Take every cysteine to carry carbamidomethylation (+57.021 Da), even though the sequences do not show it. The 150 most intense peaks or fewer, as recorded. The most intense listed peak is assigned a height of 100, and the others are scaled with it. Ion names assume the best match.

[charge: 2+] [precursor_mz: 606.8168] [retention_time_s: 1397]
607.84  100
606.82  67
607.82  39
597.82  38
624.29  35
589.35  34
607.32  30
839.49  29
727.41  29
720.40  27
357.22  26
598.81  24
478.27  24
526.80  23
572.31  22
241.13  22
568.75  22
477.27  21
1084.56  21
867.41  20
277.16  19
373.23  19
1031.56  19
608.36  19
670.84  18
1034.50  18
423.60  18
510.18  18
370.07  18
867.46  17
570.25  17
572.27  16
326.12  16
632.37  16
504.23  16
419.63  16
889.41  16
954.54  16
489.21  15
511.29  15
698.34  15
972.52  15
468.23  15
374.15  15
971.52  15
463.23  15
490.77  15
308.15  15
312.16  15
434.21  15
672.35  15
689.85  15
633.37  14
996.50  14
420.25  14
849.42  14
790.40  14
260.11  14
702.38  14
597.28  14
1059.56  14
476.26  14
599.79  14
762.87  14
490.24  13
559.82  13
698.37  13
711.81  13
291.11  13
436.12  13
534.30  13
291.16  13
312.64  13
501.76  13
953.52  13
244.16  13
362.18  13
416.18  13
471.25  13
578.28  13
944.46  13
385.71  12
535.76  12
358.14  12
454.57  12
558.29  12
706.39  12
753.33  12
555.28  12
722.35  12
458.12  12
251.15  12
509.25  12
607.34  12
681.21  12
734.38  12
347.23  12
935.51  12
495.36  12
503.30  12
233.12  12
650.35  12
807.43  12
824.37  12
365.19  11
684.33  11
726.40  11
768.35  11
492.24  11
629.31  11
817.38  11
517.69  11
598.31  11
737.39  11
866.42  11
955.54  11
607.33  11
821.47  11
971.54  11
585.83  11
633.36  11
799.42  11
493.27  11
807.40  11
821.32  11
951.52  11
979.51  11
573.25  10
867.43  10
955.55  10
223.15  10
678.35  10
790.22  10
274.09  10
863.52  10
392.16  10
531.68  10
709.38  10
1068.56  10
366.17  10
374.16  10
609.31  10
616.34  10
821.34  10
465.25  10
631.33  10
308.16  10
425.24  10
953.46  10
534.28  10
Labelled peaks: 347.23 y3+, 589.35 y5+, 726.40 y6+, 839.49 y7+, 420.25 y7++, 953.52 y8+, 477.27 y8++, 526.80 y9++, 260.11 b2+, 374.15 b3+, 624.29 b5+, 312.64 b5++, 866.42 b7+, 979.51 b8+, 709.38 y6-NH3+, 821.47 y7-H2O+, 935.51 y8-H2O+, 597.82 precursor-H2O++, 598.31 precursor-NH3++
First choice: CVNLHIEISK [99%]
Mods: only the fixed ones; Elemental formula: C52H89N15O16S; Calculated monoisotopic mass: 1211.6332 Da; Precursor error: -11.7 ppm; Intensity explained: 15%; Cleavages seen: 7 of 9; Precursor neutral mass: 1211.619 Da

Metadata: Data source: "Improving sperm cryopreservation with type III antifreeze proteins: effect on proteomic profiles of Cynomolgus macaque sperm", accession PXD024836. The sample: organism: Macaca fascicularis; material: sperm. Digested with trypsin. The mass spectrometer used for acquisition was timsTOF Pro.